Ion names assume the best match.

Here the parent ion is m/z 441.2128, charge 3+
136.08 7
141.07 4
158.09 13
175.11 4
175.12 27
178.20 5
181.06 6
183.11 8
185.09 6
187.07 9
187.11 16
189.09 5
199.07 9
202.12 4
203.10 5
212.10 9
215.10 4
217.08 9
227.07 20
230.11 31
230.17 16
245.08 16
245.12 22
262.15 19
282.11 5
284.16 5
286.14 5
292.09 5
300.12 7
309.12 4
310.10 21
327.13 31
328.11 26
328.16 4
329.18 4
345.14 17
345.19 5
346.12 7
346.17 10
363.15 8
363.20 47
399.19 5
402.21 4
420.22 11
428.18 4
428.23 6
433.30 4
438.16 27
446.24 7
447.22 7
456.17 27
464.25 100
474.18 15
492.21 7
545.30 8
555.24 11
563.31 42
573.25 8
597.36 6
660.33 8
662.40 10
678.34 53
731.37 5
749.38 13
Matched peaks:
175.12  y1 +R
262.15  y2 +S
363.20  y3 +T
464.25  y4 +T
563.31  y5 +V
678.34  y6 +D
749.38  y7 +A
245.08  b2 +ED
346.12  b3 +T
474.18  b4 +Q
573.25  b5 +V
158.09  y1-NH3
245.12  y2-NH3
345.19  y3-H2O
346.17  y3-NH3
446.24  y4-H2O
447.22  y4-NH3
545.30  y5-H2O
660.33  y6-H2O
731.37  y7-H2O
227.07  b2-H2O
328.11  b3-H2O
456.17  b4-H2O
555.24  b5-H2O
217.08  a2
175.11  internal TT-CO
185.09  internal TT-H2O
187.07  internal AD
187.11  internal DV-CO
189.09  internal TS
202.12  internal TQ-CO
203.10  internal TT
212.10  internal TQ-H2O
215.10  internal DV
230.11  internal TQ
286.14  internal VAD
327.13  internal DTQ-H2O
329.18  internal TQV
345.14  internal DTQ
Leading candidate: EDTQVADVTTSR [99%]
Calculated mass: 1320.6157 Da | Error: +0.6 ppm | Intensity explained: 77% | Bond coverage: 10 of 11 | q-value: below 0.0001 | Source protein: Fatty acid synthase (Fasn, P19096)

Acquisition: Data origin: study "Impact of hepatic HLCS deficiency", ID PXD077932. Sample organism: Mus musculus. Recorded for this sample: run type: fraction series; material: liver; genotype: Hlcs floxed; time: 24 h fasted; tmt mix: eGFP-injected control and iCre-injected Hlcs liver knockout; fraction: 14. The peptides result from digestion with trypsin. The instrument in this experiment was Orbitrap Fusion Lumos; ions were fragmented by HCD.